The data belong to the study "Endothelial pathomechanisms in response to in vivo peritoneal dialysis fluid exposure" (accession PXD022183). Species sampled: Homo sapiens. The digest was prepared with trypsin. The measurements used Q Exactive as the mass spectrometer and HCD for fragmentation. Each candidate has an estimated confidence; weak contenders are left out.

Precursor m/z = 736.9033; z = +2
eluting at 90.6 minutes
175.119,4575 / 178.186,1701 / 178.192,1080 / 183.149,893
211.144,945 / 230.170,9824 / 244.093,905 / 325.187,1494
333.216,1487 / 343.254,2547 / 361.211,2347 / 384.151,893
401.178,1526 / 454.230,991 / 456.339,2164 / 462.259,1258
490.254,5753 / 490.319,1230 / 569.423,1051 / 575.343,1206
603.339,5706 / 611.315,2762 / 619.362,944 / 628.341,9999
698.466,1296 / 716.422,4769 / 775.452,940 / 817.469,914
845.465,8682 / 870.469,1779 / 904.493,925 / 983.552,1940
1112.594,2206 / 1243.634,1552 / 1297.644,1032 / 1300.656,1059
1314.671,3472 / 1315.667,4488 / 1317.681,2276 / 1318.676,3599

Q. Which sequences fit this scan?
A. (tmt)-MELLEPLNER (99%)

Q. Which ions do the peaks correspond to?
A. y1 = 175.119, int(PL-CO) = 183.149, int(PL) = 211.144, intact tag = 230.170, int(NE) = 244.093, int(PLN) = 325.187, a1 = 333.216, b1 = 361.211, y3-NH3 = 401.178, int(EPLN) = 454.230, a2 = 462.259, b2 = 490.254, a3 = 575.343, b3 = 603.339, y5-NH3 = 611.315, y5 = 628.341, b4 = 716.422, a5 = 817.469, b5 = 845.465, y7 = 870.469, y8 = 983.552, y9 = 1112.594

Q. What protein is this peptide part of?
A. Spectrin beta chain, non-erythrocytic 1 (SPTBN1, Q01082), residues 1468 to 1477.

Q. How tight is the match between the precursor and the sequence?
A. The m/z calculates to 736.9027, so the error is +0.9 ppm.

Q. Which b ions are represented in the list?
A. b1, b2, b3, b4 and b5.

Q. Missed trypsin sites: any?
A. No.